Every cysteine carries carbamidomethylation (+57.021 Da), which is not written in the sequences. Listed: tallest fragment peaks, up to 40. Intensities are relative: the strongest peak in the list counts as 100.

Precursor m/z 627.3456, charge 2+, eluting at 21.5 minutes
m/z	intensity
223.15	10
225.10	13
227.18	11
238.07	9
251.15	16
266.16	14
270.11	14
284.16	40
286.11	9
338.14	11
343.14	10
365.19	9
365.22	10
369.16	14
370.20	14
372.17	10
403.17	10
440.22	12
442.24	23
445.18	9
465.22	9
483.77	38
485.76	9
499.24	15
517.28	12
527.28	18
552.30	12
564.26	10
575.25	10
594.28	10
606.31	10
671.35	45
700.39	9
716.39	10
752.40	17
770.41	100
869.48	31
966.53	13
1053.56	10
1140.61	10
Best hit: LSSPVVTQASHK (prob. 99%)
Modified residues: none
Elemental formula: C54H92N16O18
Mass error: -0.7 ppm
Share of listed intensity explained: 52%
Precursor neutral mass: 1252.677 Da
Peptide ends: one end was not made by the enzyme
Order not fixed by the main ion series: T7-Q8, A9-K12
Interpreted peaks:
- internal SH, 225.10
- y2-H2O, 266.16
- y4, 442.24
- y9(2+), 483.77
- y10(2+), 527.28
- y5-H2O, 552.30
- y6, 671.35
- y7-H2O, 752.40
- y7, 770.41
- y8, 869.48
- y9, 966.53
- y10, 1053.56
- y11, 1140.61

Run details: The sample material stems from Arabidopsis thaliana. The proteins were cleaved with trypsin. The measurements were made on maXis.